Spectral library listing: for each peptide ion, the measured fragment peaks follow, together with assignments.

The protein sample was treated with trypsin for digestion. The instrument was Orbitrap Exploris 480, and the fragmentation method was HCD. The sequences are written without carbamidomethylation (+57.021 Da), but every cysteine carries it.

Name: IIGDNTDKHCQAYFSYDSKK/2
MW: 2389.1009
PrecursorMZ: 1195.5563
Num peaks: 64
129.102 17 y1-H2O
131.897 4
131.953 3
132.843 20
132.884 4
132.898 37
132.953 22
133.009 3
147.112 4 y1
199.180 11 a2
216.134 10 int. SK
227.175 5 b2
275.207 9 y2
362.239 43 y3
477.266 13 y4
503.173 6
640.328 10 y5
727.360 23 y6
729.339 22 b7
831.388 8 y13 2+
857.435 13 b8
874.429 19 y7
876.406 3
939.427 4 y15 2+
976.482 19 b9-H2O
987.940 6 y16-NH3 2+
994.493 4 b9
996.447 27 y16 2+
1014.940 11 b17 2+
1015.439 17 b17 2+ isotope
1037.490 14 y8
1054.462 5
1058.457 5 b18 2+
1058.952 7 b18 2+ isotope
1073.473 3 y18-H2O 2+
1073.966 6 y18-NH3 2+
1082.478 26 y18 2+
1108.528 10 y9
1113.500 4 b19-H2O 2+
1113.997 6 b19-NH3 2+
1122.511 28 b19 2+
1123.004 47 b19 2+ isotope
1123.978 4
1131.530 17
1132.017 19
1139.018 7 y19 2+
1150.552 4
1154.525 6 b10
1177.553 6
1178.048 10
1186.555 44 precursor-H2O 2+
1187.057 100 precursor-H2O 2+ isotope
1188.522 4
1197.587 3
1236.582 6 y10
1282.587 8 b11
1353.619 12 b12
1396.620 17 y11
1516.678 14 b13
1533.675 25 y12
1661.781 14 y13
1663.752 16 b14
1665.699 3
2028.887 10 b17
ID confidence: 0.99

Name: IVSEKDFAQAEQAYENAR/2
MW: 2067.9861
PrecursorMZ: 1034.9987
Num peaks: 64
107.832 4
114.943 8
114.957 5
115.002 9
115.056 14
115.067 7
129.102 16
175.119 8 y1
185.165 7 a2
213.159 9 b2
240.133 4
300.191 3 b3
345.176 4 int. SEK
359.190 4
360.198 6 y3
388.254 3
407.198 4
411.226 3 b4-H2O
423.191 7
429.235 4 b4
487.191 4
489.244 6 y4
515.190 4
520.282 5
536.277 6 b10-H2O 2+
557.328 4 b5
615.241 4
628.276 5
652.304 7 y5
672.355 13 b6
678.305 6
695.320 4
723.340 10 y6
740.366 4
756.353 4
759.318 5
792.425 4
819.426 10 b7
820.885 12 y14 2+
851.400 11 y7
885.406 6 y15 2+
888.360 6
890.459 10 b8
920.416 4 y16-NH3 2+
928.923 27 y16 2+
943.440 6
970.470 100
978.459 7 y17 2+
980.441 15 y8
1003.487 4
1016.474 12
1017.484 12
1018.520 9 b9
1025.998 14 precursor-H2O 2+
1026.488 24 precursor-NH3 2+
1026.973 11
1051.480 24 y9
1089.553 4 b10
1179.539 22 y10
1250.574 23 y11
1397.646 18 y12
1512.670 28 y13
1640.764 5 y14
1856.848 5 y16
ID confidence: 0.99

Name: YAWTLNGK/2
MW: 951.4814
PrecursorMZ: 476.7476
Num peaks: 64
101.071 13
102.055 23
110.071 6
120.081 29
129.066 7
129.102 61 y1-H2O
130.086 13 y1-NH3
136.076 100 immonium Y
143.117 8
144.080 8
147.113 37 y1
159.091 25 immonium W
171.113 7
173.128 8
175.120 7
183.113 10
186.123 11
187.144 24
201.122 12
204.135 6 y2
207.113 48 a2
235.107 17 b2
240.135 8
249.123 10
249.160 7
258.145 21 y5-NH3 2+
276.154 22
294.181 23
312.155 8
315.166 6
318.178 10 y3
351.185 8 y6-NH3 2+
377.203 17
393.250 10
398.203 13
416.212 15
420.272 8
431.263 9 y4
458.261 16
462.814 5
464.290 7
515.283 10 y5-NH3
529.298 14
532.310 23 y5
551.319 28
562.318 9
586.299 11
589.314 5
624.851 6
658.343 7
664.405 8
675.408 7
690.360 5
700.380 5 y6-H2O
702.369 6
718.388 44 y6
729.377 6
754.352 6
773.410 8
789.426 18 y7
803.425 9
819.440 5
852.439 6
992.541 6
ID confidence: 0.99